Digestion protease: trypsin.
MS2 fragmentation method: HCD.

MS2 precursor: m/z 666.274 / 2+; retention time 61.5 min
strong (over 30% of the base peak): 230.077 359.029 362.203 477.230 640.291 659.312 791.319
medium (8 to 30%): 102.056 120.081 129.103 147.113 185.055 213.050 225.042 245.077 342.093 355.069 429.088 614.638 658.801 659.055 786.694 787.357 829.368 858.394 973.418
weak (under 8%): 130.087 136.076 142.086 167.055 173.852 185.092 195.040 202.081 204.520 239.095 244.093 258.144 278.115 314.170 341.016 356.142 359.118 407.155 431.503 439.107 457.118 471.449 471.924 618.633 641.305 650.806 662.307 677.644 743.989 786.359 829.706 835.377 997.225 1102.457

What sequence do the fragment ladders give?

At charge 2+, a precursor m/z of 666.274 gives a neutral mass of 1330.533 Da.

The y series goes from the C-terminus, and its starting value is water plus a proton (19.018):
y1 147.113: +128.095 = K
y3 362.203: +215.090 = tentatively N + T, or Q + S, order unknown
y4 477.230: +115.027 = maybe D
y5 640.291: +163.061 = Y
y6 787.357: +147.066 = F
y7 858.394: +71.037 = A
y8 973.418: +115.024 = D
y9 1102.457: +129.039 = E
Taking the last y ion from MH+ leaves 229.08 = tentatively D + N, order unknown

b series, N-terminal residue first, counted from a proton (1.007):
b2 230.077: +229.070 = tentatively D + N, order unknown
b3 359.118: +129.041 = E

Together the steps give <229.070>EDAFY<115.027><215.090>K, with each open stretch written as its mass.

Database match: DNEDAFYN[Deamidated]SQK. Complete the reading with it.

The gap of 229.070 is DN, calculated 229.070.
The gap of 115.027 is N[Deamidated], calculated 115.027.
The gap of 215.090 is SQ, calculated 215.091.
The peptide's calculated mass is 1330.531 Da.

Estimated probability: 95%
Peak annotations: b2 230.077; y5 640.291; y4 477.230; y3 362.203; y6 787.357; y1 147.113; y8 973.418; y7 858.394; b2-NH3 213.050; Imm-E 102.056; y1-H2O 129.103; b3-NH3 342.093; Imm-F 120.081; b4-NH3 457.118; b3 359.118; y1-NH3 130.087; y9 1102.457; Imm-Y 136.076; y2-NH3 258.144; a2 202.081